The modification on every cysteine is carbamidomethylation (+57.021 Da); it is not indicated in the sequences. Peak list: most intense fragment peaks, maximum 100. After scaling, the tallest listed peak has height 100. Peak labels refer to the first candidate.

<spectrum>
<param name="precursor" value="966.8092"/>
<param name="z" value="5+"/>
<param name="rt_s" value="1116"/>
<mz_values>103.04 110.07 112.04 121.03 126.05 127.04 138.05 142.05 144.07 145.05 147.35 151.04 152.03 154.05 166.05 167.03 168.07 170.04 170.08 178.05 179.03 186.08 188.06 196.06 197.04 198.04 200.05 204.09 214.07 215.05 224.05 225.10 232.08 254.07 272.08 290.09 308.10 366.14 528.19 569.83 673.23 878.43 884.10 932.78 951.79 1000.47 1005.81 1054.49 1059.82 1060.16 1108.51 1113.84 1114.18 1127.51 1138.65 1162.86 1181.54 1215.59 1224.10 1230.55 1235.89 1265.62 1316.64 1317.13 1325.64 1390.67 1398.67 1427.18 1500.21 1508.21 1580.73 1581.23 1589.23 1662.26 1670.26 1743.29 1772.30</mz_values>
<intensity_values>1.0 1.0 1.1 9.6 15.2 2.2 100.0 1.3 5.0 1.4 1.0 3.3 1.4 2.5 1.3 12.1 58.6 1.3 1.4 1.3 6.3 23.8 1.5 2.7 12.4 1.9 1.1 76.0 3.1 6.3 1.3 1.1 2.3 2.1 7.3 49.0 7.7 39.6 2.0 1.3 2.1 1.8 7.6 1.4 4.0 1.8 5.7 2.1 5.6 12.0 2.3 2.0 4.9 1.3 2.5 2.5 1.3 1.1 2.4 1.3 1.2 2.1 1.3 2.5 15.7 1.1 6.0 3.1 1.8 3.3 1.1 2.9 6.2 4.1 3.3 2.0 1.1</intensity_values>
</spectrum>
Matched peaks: nothing assigned
Ranked matches: not identified
Precursor neutral mass: 4829.010 Da

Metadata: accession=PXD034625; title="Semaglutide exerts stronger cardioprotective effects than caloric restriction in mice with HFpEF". Species of origin: Mus musculus. Aged female mice were fed a high-fat diet with angiotensin II infusion to model HFpEF, then treated with semaglutide, vehicle or pair feeding, and compared with chow controls. Left ventricle and plasma proteomes were measured. Experimental condition: material: blood plasma. Enzyme: trypsin. Peptides were fragmented with HCD.